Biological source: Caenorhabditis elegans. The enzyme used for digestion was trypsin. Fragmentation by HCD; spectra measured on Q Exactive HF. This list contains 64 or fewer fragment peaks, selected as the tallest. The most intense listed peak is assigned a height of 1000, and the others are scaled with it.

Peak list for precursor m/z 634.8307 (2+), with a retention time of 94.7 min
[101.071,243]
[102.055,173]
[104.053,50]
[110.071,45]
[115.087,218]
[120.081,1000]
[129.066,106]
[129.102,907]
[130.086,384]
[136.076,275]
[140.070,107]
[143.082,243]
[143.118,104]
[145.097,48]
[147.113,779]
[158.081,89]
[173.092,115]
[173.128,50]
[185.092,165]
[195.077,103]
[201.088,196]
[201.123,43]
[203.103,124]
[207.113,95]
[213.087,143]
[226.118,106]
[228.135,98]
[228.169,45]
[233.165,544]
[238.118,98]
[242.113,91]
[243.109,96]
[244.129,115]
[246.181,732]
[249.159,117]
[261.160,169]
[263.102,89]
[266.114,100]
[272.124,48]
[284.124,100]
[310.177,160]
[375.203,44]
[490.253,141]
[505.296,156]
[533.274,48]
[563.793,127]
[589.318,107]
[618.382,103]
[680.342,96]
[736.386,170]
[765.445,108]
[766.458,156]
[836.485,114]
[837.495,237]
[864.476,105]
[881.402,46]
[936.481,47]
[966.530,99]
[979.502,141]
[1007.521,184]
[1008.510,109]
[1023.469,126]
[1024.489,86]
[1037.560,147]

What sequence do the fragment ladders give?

From precursor m/z 634.8307 and charge 2+, the neutral mass comes to 1267.647 Da.

The y ions, taken from the C-terminus, build up from water plus a proton (19.018):
y1 147.113: +128.095 = K
y2 246.181: +99.068 = V
y4 490.253: +244.072 = possibly D + E, or M(+15.99) + P (order not shown)
y5 589.318: +99.065 = V
y6 736.386: +147.068 = F
y7 864.476: +128.090 = K
y8 979.502: +115.026 = D
Difference between MH+ and the last y ion: 289.15 = an unresolved gap

b ions: N-terminus first, starting mass one proton (1.007):
b2 143.082: +142.075 = a mass that would fit A + A
b ion 533.274: +390.192 = an unresolved gap
b ion 680.342: +147.068 = F
b ion 1023.469: +343.127 = an unresolved gap
From the last b ion to the whole peptide (MH+, less water): 227.17 = possibly K + V (order not shown)

The complement of y 979.502 lies 147.08 from b 143.082: F

Result: [142.075]FDKFV[244.072]VK, incomplete where a mass is shown.

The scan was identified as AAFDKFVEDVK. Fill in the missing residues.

- AA: calculated 142.074, observed 142.075
- ED: calculated 244.070, observed 244.072
The whole peptide comes to 1267.645 Da, against 1267.647 measured.

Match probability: 0.99
Fragment ions:
- 147.11: y(1)
- 246.18: y(2)
- 490.25: y(4)
- 589.32: y(5)
- 736.39: y(6)
- 864.48: y(7)
- 979.50: y(8)
- 563.79: y(9) 2+
- 143.08: b(2)
- 533.27: b(5)
- 680.34: b(6)
- 1023.47: b(9)
- 129.10: y(1)-H2O
- 130.09: y(1)-NH3
- 228.17: y(2)-H2O
- 115.09: a(2)
- 102.06: Imm-E
- 120.08: Imm-F
Probably mixed in: ETAEAFLGTTVK/2 at m/z 633.83, with y(5) 505.30, y(6) 618.38, y(7) 765.45, y(8) 836.49